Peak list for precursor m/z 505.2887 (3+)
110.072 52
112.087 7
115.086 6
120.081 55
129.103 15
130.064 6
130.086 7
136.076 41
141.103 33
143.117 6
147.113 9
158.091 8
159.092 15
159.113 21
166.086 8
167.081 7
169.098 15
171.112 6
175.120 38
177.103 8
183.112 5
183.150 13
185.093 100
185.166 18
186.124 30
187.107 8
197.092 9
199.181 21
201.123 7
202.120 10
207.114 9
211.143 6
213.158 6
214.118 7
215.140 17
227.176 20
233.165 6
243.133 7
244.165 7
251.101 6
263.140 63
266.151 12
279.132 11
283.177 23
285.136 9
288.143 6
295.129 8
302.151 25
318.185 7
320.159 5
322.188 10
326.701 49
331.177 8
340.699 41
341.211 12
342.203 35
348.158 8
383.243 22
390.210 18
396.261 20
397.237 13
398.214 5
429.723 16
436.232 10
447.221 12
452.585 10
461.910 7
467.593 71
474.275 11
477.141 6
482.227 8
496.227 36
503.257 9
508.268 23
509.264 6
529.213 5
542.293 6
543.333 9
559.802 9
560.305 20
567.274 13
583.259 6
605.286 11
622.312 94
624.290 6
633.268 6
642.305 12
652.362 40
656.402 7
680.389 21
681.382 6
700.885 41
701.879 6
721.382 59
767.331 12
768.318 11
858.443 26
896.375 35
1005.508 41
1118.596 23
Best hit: LPK[+57.0215]IFHVNWFR (highly likely)
Formula: C75H108N20O14 | Calculated mass: 1512.8354 Da | Source protein: Phosphoenolpyruvate carboxykinase, cytosolic [GTP] (PCK1, P35558) | Position in protein: 508-518 | Taxon: Homo sapiens
Peak labels:
175.12  y1
322.19  y2
508.27  y3
622.31  y4
721.38  y5
858.44  y6
429.72  y6++
1005.51  y7
503.26  y7++
1118.60  y8
559.80  y8++
652.36  y9++
700.89  y10++
467.59  y10+++
211.14  b2
396.26  b3
397.24  b6++
158.09  y1-NH3
605.29  y4-NH3
183.15  a2
543.33  internal-PK[+57.0215]IF
680.39  internal-PK[+57.0215]IFH
110.07  Imm-H
112.09  Imm-R-NH3
120.08  Imm-F
159.09  Imm-W

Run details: The material is from Homo sapiens. The sample was digested using trypsin. How were the spectra acquired? On Q Exactive, using HCD.